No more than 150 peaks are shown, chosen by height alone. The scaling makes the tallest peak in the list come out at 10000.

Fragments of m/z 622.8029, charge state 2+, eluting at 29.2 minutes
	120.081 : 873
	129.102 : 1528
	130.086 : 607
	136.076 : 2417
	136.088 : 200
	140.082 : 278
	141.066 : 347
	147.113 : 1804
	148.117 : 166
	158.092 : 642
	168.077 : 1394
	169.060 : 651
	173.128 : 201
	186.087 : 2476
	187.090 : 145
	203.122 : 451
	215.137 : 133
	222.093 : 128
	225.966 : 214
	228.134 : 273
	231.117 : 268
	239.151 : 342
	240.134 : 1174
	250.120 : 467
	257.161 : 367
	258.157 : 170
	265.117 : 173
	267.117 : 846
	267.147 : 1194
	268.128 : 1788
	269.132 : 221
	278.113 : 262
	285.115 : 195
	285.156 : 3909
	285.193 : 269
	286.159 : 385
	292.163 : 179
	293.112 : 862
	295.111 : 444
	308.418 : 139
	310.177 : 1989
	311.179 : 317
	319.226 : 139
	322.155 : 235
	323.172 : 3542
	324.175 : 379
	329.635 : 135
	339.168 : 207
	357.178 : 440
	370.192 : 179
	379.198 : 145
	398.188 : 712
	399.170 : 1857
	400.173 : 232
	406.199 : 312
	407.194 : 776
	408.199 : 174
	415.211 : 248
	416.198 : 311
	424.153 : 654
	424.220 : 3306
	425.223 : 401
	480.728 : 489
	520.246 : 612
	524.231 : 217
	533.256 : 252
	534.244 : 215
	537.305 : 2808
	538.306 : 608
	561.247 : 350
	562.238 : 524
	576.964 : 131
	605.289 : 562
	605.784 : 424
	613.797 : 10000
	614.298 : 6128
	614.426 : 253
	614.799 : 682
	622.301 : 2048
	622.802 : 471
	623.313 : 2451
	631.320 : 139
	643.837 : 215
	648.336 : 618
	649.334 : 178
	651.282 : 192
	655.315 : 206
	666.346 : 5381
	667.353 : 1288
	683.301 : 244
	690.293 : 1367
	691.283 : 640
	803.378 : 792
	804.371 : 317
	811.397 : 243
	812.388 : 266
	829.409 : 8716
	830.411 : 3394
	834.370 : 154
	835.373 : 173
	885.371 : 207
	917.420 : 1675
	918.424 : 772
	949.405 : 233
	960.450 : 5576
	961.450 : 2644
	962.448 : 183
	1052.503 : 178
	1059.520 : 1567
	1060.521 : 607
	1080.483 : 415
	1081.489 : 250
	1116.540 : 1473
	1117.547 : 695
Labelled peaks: 147.11 y1 +K; 310.18 y2 +Y; 424.22 y3 +N; 537.31 y4 +I; 666.35 y5 +E; 829.41 y6 +Y; 415.21 y6++; 960.45 y7 +M; 480.73 y7++; 1059.52 y8 +V; 1116.54 y9 +G; 186.09 b2 +QG; 285.16 b3 +V; 416.20 b4 +M; 129.10 y1-H2O; 130.09 y1-NH3; 292.16 y2-H2O; 407.19 y3-NH3; 648.34 y5-H2O; 811.40 y6-H2O; 812.39 y6-NH3; 406.20 y6-H2O++; 168.08 b2-H2O; 169.06 b2-NH3; 267.15 b3-H2O; 268.13 b3-NH3; 398.19 b4-H2O; 399.17 b4-NH3; 561.25 b5-H2O; 562.24 b5-NH3; 690.29 b6-H2O; 803.38 b7-H2O; 917.42 b8-H2O; 1080.48 b9-H2O; 158.09 a2; 257.16 a3; 613.80 parent-H2O++; 622.80 parent++; 203.12 internal VM-CO; 228.13 internal IN; 231.12 internal VM; 250.12 internal NY-CO; 265.12 internal YE-CO; 267.12 internal MY-CO; 278.11 internal NY; 293.11 internal YE; 295.11 internal MY; 339.17 internal EIN-H2O; 357.18 internal EIN; 424.15 internal MYE; 136.08 immonium Y; 148.12 y1 M+1; 187.09 b2 M+1; 269.13 b3-NH3 M+1; 286.16 b3 M+1; 311.18 y2 M+1; 400.17 b4-NH3 M+1; 408.20 y3-NH3 M+1; 425.22 y3 M+1; 538.31 y4 M+1; 614.30 parent-H2O++ M+1; 614.80 parent-H2O++ M+2; 649.33 y5-H2O M+1; 667.35 y5 M+1; 830.41 y6 M+1; 918.42 b8-H2O M+1; 961.45 y7 M+1; 962.45 y7 M+2; 1060.52 y8 M+1; 1081.49 b9-H2O M+1; 1117.55 y9 M+1
ID: QGVMYEINYK [firm]
PTMs: none
Elemental formula: C56H85N13O17S
Calculated mass: 1243.5907 Da
Matched intensity: 83%
Bond coverage: 9 of 9
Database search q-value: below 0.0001
Order taken from the database: none

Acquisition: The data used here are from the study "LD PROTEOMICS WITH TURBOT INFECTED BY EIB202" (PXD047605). Origin (species): Scophthalmus maximus. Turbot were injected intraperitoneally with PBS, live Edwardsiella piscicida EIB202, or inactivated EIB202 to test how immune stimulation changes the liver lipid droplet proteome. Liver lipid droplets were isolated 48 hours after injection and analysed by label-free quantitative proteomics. Experimental condition: material: liver lipid droplets; time: 48 hours post-injection; treatment: PBS injection (control). Proteins were cut into peptides with trypsin. Acquisition: HCD on Q Exactive HF.